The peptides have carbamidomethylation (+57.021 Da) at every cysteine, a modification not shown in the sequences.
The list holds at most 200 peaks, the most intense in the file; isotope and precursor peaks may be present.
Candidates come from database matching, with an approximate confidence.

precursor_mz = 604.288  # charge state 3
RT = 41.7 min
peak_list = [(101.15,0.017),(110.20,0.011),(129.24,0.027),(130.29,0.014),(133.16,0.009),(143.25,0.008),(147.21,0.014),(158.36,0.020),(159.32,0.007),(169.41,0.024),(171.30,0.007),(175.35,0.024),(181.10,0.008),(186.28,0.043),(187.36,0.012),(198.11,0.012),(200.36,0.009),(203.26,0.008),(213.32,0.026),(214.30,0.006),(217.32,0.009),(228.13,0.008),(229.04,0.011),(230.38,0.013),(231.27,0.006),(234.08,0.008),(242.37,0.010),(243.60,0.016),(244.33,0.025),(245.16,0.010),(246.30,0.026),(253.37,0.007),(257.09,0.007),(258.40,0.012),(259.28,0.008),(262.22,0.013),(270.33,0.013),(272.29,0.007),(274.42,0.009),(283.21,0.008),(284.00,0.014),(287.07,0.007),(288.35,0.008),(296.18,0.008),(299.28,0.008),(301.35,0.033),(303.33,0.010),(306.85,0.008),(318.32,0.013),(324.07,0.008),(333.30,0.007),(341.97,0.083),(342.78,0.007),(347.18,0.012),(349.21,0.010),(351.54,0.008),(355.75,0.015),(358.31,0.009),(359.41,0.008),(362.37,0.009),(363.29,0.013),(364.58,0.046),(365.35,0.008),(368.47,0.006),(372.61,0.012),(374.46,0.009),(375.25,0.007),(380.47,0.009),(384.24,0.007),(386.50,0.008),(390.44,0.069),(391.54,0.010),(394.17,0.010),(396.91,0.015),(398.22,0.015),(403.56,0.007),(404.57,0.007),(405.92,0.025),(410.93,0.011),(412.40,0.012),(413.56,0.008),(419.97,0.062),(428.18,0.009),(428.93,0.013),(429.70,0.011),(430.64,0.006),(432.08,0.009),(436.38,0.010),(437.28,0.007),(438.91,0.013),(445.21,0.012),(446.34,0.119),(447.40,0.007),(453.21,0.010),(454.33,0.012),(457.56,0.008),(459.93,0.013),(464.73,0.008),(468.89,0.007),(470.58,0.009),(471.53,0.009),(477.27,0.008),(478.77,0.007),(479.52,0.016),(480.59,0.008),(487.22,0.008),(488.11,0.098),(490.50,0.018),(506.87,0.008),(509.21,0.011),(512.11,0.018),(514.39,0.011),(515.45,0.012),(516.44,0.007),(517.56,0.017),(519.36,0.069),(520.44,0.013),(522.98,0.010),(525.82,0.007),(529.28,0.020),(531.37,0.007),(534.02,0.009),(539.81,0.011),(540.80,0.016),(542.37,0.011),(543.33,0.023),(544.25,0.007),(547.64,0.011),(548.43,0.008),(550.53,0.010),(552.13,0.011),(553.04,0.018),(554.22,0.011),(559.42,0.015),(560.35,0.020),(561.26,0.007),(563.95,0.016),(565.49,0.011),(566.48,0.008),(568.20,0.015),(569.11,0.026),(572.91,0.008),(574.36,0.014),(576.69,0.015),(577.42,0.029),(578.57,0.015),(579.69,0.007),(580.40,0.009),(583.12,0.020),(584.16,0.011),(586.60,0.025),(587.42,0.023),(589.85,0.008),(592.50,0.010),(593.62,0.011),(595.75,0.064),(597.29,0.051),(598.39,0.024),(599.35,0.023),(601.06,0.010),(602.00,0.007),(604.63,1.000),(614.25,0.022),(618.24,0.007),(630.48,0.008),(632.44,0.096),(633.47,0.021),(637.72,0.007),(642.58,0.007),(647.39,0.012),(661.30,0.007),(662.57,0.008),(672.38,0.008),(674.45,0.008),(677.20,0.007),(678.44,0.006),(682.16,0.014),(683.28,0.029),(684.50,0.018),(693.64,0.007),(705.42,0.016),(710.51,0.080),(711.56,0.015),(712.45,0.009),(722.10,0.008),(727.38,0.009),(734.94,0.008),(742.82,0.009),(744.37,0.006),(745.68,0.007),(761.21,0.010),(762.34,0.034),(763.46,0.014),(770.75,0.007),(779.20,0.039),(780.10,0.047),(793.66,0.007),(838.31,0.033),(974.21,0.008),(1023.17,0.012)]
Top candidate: EKFSQCGHVMFAEIK
Conf.: 25%
Could also be: something unlisted [75%]
Peak identities: 110.20 [H immonium]; 147.21 [y1]; 488.11 [y8^2 or b8^2]; 762.34 [b6-H2O]; 763.46 [b6-H2O 13C]; 780.10 [b6]

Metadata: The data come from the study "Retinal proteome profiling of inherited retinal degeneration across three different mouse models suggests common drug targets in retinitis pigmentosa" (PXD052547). Organism of origin: Mus musculus. Recorded for this sample: material: retina; genotype: RhoP23H/WT heterozygous; health: retinitis pigmentosa model (autosomal dominant). The sample was digested using trypsin. Instrument: Orbitrap Fusion Lumos, HCD. The fragment scans are low resolution (about ±0.5 m/z).